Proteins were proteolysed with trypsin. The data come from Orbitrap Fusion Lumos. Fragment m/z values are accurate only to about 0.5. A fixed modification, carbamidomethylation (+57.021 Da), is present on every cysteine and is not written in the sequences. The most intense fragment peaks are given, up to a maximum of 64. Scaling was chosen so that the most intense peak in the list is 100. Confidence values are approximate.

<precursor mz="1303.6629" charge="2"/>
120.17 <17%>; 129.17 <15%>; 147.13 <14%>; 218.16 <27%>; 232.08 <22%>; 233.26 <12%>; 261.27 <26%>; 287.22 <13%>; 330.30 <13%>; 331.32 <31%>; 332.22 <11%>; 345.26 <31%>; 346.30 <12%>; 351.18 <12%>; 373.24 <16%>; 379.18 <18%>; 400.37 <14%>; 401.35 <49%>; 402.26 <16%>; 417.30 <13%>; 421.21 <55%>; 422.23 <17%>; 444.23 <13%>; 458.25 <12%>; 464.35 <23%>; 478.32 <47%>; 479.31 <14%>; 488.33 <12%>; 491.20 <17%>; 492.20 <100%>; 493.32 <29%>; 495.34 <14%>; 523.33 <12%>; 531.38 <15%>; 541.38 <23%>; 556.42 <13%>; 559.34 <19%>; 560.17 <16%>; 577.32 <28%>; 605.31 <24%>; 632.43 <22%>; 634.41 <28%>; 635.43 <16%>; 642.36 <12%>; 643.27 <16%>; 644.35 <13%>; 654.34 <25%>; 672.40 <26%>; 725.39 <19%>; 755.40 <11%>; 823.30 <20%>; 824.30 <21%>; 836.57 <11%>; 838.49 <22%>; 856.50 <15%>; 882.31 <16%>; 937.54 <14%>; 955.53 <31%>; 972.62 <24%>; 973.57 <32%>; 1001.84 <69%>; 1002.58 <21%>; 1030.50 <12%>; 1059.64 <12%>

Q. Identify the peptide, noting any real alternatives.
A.
* FLCAIPAAHNYAMSSPGALGVFLAK, secure, 99%

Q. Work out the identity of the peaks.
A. [(492.20, "b4"), (1001.84, "y20^2"), (421.21, "b3"), (478.32, "y4"), (955.53, "y10-NH3"), (331.32, "y3"), (493.32, "b4 isotope"), (577.32, "y5 or a5"), (634.41, "y6"), (218.16, "y2"), (261.27, "b2"), (972.62, "y10"), (605.31, "b5"), (559.34, "y5-H2O"), (422.23, "b3 isotope"), (129.17, "y1-H2O"), (479.31, "y4 isotope"), (147.13, "y1"), (1059.64, "y11"), (755.40, "b7-H2O")]

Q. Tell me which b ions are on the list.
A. b2, b3, b4 and b5.

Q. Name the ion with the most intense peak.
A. For m/z 492.20, the assignment is b4: the first 4 residues (FLCA), charge 1+.

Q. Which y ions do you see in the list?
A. y1, y2, y3, y4, y6, y10, y11 and y20.

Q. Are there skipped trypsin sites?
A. Missed cleavages: none.